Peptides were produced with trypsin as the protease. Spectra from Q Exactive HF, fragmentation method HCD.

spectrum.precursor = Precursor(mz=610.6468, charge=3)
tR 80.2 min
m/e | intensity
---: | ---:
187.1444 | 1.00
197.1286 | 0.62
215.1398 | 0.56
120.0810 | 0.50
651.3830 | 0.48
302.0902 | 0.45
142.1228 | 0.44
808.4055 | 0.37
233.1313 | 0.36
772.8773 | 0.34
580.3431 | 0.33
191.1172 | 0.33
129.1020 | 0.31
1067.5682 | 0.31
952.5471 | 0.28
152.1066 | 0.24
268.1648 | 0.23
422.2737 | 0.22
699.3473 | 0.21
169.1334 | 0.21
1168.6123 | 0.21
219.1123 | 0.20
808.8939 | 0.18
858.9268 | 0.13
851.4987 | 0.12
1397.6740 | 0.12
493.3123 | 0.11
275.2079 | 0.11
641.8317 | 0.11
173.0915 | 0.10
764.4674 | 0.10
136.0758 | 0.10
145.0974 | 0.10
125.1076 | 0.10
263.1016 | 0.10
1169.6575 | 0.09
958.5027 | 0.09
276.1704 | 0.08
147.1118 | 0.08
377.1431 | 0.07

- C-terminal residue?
  Lysine, written K.

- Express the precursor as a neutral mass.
  1828.919 Da [(m/z − 1.00728) × 3].

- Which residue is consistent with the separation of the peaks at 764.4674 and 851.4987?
  Gap 87.0313: serine (S), residue mass 87.0320.

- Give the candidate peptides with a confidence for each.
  {"LTAFDNTDTSLASAFKK": 0.99}

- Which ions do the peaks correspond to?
  - y1, 147.1118
- y2, 275.2079
- y3, 422.2737
- y4, 493.3123
- y5, 580.3431
- y6, 651.3830
- y7, 764.4674
- y8, 851.4987
- y9, 952.5471
- y10, 1067.5682
- y11, 1168.6123
- y12 2+, 641.8317
- y13, 1397.6740
- y13 2+, 699.3473
- y14 2+, 772.8773
- y15 2+, 808.4055
- y16 2+, 858.9268
- b2, 215.1398
- y1-H2O, 129.1020
- b2-H2O, 197.1286
- b3-H2O, 268.1648
- a2, 187.1444
- int. TA-CO, 145.0974
- int. TA, 173.0915
- int. AF-CO, 191.1172
- int. AF, 219.1123
- int. FD, 263.1016
- int. FK, 276.1704
- int. FDN, 377.1431
- immonium F, 120.0810